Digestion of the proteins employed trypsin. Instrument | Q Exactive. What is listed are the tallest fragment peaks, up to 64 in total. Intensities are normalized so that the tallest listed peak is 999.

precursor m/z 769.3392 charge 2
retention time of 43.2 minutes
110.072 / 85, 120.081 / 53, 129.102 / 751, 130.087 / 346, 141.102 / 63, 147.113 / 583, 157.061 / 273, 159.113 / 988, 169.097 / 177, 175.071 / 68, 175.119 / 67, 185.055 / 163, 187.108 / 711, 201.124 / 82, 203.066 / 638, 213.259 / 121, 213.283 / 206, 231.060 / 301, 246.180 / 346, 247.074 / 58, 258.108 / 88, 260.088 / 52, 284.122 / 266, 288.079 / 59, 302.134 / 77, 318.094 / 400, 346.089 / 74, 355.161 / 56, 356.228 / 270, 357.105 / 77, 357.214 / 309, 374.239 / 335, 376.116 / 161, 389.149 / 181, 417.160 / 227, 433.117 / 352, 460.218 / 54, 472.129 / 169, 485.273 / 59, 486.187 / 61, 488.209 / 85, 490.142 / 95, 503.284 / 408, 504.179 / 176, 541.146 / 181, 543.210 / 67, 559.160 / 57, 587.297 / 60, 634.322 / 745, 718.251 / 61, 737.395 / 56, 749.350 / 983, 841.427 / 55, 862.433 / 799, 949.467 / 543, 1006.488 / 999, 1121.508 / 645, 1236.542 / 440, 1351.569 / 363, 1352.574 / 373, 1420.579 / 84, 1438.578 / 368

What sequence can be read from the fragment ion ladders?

In neutral form, the 2+ precursor at m/z 769.3392 has a mass of 1536.664 Da.

Series: y; read from: C-terminus; start: water plus a proton (19.018):
y1 147.113: +128.095 = K
y2 246.180: +99.067 = V
y3 374.239: +128.059 = Q
y4 503.284: +129.045 = E
y5 634.322: +131.038 = M
y6 749.350: +115.028 = D
y7 862.433: +113.083 = L/I
y8 949.467: +87.034 = S
y9 1006.488: +57.021 = G
y10 1121.508: +115.020 = D
y11 1236.542: +115.034 = D
y12 1351.569: +115.027 = D
Subtract the last y ion from the whole peptide (MH+): 186.10 = possibly S + V

b ions, from the N-terminus, starting at a proton (1.007):
b2 187.108: +186.101 = possibly S + V
b3 302.134: +115.026 = D
b4 417.160: +115.026 = D

Putting the steps together: {186.101}DDDGSLDMEQVK. This is not a full sequence. Each L may be isoleucine.

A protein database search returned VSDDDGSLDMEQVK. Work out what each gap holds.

VS weighs 186.100, for the gap of 186.101.
Total: 1536.661 Da calculated, 1536.664 Da from the precursor.

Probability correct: 0.99
Assignments: 129.102: y1-H2O | 130.087: y1-NH3 | 147.113: y1 | 159.113: a2 | 169.097: b2-H2O | 175.071: int(SD-CO) | 185.055: int(SD-H2O) | 187.108: b2 | 201.124: int(SL) | 203.066: int(SD) | 231.060: int(DD) | 246.180: y2 | 247.074: int(DM) | 258.108: int(EQ) | 260.088: int(DGS) | 284.122: b3-H2O | 302.134: b3 | 318.094: int(SDD) | 346.089: int(DDD) | 356.228: y3-H2O | 357.214: y3-NH3 | 374.239: y3 | 376.116: int(DME) | 389.149: int(MEQ) | 417.160: b4 | 433.117: int(SDDD) | 485.273: y4-H2O | 503.284: y4 | 504.179: int(DMEQ) | 634.322: y5 | 749.350: y6 | 862.433: y7 | 949.467: y8 | 1006.488: y9 | 1121.508: y10 | 1236.542: y11 | 1351.569: y12 | 1352.574: y12 isotope | 1420.579: y13-H2O